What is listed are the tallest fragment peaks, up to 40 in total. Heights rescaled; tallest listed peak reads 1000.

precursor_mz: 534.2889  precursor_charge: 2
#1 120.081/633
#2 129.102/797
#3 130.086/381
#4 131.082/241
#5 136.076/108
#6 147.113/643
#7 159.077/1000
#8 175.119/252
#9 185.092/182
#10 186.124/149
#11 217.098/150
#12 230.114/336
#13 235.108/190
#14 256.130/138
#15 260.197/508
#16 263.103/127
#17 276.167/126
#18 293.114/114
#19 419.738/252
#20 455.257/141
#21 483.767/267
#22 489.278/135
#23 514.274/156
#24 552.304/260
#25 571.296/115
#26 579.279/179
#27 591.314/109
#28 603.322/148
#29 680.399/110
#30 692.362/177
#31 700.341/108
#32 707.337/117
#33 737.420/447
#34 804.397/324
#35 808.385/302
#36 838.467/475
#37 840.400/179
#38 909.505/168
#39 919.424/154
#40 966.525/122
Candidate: TGATGKYEIK [very high]
PTMs: none | Precursor error: -2.5 ppm | Intensity explained: 65% | Backbone bonds with an ion: 8 of 9 | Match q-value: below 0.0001 | Source protein: WGR domain protein (HMPREF0397_0195, D5RAG0) | Location: 32-41 | Taxon: Fusobacterium nucleatum
Interpreted peaks:
mz,ion
129.102,y_1-H2O
130.086,y_1-NH3
131.082,a_2
136.076,Imm-Y
147.113,y_1
159.077,b_2
186.124,int. GK
230.114,b_3
260.197,y_2
293.114,int. YE
419.738,y_7²⁺
455.257,y_8²⁺
483.767,y_9²⁺
552.304,y_4
680.399,y_5
737.420,y_6
808.385,b_8
838.467,y_7
909.505,y_8
966.525,y_9

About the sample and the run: Sample origin: Fusobacterium nucleatum subsp. nucleatum ATCC 23726. Enzyme used for proteolysis: trypsin. Mass spectrometer: Orbitrap Fusion. Fragmentation method: HCD.